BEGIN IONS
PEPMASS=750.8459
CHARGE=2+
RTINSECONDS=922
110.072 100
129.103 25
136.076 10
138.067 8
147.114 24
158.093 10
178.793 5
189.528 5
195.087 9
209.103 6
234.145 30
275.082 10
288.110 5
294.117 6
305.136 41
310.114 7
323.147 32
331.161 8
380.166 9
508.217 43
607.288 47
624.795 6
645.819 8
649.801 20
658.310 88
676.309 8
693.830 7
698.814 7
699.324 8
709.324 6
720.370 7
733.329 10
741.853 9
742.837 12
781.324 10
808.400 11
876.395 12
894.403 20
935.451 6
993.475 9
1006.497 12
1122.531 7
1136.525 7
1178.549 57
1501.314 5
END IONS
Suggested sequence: NAHGDANTIVC[Carbamidomethyl]NSK
Chance of being right: 0.99
Modifications: carbamidomethylation on C11
Formula: C59H97N21O23S
Precursor error: -1.0 ppm
Share of listed intensity explained: 82%
Backbone bonds with an ion: 11 of 13
Protein: Galectin-1 (LGALS1, P09382)
Termini: one end was not made by the enzyme
Order not fixed by the main ion series: N7-T8, C11-N12
Ion assignments:
m/z 147.11: y1
m/z 234.15: y2
m/z 508.22: y4
m/z 607.29: y5
m/z 720.37: y6
m/z 935.45: y8
m/z 1006.50: y9
m/z 1178.55: y11
m/z 658.31: y12++
m/z 693.83: y13++
m/z 323.15: b3
m/z 380.17: b4
m/z 781.32: b8
m/z 894.40: b9
m/z 993.48: b10
m/z 129.10: y1-H2O
m/z 331.16: y3-NH3
m/z 649.80: y12-NH3++
m/z 305.14: b3-H2O
m/z 876.40: b9-H2O
m/z 158.09: a2
m/z 195.09: int HG
m/z 209.10: int AH
m/z 275.08: int C[Carbamidomethyl]N
m/z 310.11: int HGD
m/z 110.07: imm(H)

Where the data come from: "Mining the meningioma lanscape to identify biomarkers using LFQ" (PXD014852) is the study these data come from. Species sampled: Homo sapiens. Sample conditions: material: brain tumor tissue; clinical group: meningioma. Cleavage enzyme: trypsin. Instrument: Q Exactive (fragmentation by HCD).